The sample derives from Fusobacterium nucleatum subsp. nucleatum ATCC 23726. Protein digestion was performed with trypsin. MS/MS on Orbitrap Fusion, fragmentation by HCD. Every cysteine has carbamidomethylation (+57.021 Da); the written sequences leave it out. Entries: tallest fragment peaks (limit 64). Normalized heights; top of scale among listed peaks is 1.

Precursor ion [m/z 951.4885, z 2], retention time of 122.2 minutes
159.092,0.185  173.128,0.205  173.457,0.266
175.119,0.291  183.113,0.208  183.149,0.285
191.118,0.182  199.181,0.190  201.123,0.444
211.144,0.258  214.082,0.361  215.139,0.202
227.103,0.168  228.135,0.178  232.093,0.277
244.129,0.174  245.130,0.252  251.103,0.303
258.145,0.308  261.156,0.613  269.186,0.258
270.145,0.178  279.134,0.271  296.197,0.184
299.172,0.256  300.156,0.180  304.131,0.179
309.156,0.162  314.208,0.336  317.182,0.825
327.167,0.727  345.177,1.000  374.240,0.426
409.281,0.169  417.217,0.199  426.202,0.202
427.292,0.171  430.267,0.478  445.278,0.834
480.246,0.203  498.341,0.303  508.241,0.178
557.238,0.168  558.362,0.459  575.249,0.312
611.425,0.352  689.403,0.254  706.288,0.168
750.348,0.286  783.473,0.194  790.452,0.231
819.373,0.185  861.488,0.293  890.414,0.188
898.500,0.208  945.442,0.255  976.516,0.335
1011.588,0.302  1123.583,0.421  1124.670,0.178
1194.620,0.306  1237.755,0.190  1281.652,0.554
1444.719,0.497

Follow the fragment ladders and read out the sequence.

At charge 2+, a precursor m/z of 951.4885 gives a neutral mass of 1900.962 Da.

Reading from the C-terminal end, the y series starts at water plus a proton (19.018):
y2 261.156: +242.138 = a mass that would fit E + L/I, or K + N
y3 374.240: +113.084 = L/I
y4 445.278: +71.038 = A
y5 558.362: +113.084 = L/I
y6 689.403: +131.041 = M
y7 790.452: +101.049 = T
y8 861.488: +71.036 = A
y9 976.516: +115.028 = D
y10 1123.583: +147.067 = F
y11 1194.620: +71.037 = A
y12 1281.652: +87.032 = S
y13 1444.719: +163.067 = Y
Going from the last y ion to the whole peptide (MH+): 457.25 = a stretch of undetermined residues

Starting from a proton (1.007), the b series reads from the N-terminus:
b2 201.123: +200.116 = a mass that would fit L/I + S, or T + V
b4 345.177: +144.054 = a mass that would fit G + S

Given the precursor mass, the b ion at 345.177 and the y ion at 1444.719 break bonds that are 113.08 apart: L/I

What the steps support is <200.116><144.054>LYSAFDATMLAL<242.138>; they leave the rest open. I and L are not distinguished.

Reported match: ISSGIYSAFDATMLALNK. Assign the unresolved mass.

200.116: IS, 200.116 by calculation
144.054: SG, 144.053 by calculation
242.138: NK, 242.138 by calculation
Calculated mass 1900.960 Da; observed 1900.962 Da.

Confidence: confident
Fragment annotation:
a2+	173.128
b2-H2O+	183.113
b2+	201.123
int SSG-H2O	214.082
int LN	228.135
int SSG	232.093
y2-NH3+	244.129
int YS	251.103
int SGI	258.145
y2+	261.156
b3-H2O+	270.145
int ALN	299.172
int ATM	304.131
a4+	317.182
b4-H2O+	327.167
b4+	345.177
y3+	374.240
int ATML	417.217
y4+	445.278
y9-NH3++	480.246
y5+	558.362
y6+	689.403
y7+	790.452
y8+	861.488
y9+	976.516
y10+	1123.583
y11+	1194.620
y12+	1281.652
y13+	1444.719